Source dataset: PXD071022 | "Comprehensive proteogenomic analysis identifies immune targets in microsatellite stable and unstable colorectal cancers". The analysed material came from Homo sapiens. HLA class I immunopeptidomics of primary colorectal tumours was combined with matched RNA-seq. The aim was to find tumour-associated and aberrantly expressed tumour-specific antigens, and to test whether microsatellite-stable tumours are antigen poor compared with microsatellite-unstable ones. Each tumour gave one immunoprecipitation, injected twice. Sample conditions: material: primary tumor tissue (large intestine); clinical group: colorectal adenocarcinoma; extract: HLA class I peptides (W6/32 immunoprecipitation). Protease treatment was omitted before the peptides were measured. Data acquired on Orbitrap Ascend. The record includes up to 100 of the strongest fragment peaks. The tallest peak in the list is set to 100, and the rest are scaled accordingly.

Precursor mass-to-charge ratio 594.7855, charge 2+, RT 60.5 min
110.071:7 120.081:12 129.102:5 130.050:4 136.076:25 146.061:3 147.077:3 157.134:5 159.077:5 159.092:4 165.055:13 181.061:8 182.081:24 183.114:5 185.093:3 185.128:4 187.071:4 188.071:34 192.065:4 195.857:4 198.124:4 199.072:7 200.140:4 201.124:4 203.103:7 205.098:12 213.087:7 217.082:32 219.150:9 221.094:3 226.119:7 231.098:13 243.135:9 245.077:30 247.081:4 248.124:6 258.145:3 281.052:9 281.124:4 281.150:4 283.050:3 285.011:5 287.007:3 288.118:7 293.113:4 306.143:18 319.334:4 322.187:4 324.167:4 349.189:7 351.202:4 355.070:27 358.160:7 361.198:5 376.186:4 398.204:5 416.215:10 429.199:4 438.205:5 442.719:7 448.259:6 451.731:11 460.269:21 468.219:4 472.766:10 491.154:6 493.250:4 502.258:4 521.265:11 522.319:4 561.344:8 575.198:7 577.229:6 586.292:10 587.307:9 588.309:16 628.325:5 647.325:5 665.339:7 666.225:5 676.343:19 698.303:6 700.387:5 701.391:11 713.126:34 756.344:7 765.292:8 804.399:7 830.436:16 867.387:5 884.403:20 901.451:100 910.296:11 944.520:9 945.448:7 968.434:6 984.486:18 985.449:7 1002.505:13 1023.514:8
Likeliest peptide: GETPQTDVRW [99%]
Theoretical neutral mass: 1187.5571 Da; Precursor error: -0.5 ppm; Matched intensity: 23%; Protein: Neutral alpha-glucosidase AB (GANAB, Q14697); Protein positions: 346-355; Protein's organism: Homo sapiens
Assignments:
901.451: y7
460.269: y3
676.343: y5
984.486: b9
1002.505: y8
205.098: y1
804.399: y6
442.719: y7-NH3^2
288.118: b3
361.198: y2
159.077: a2
187.071: b2
159.092: imm W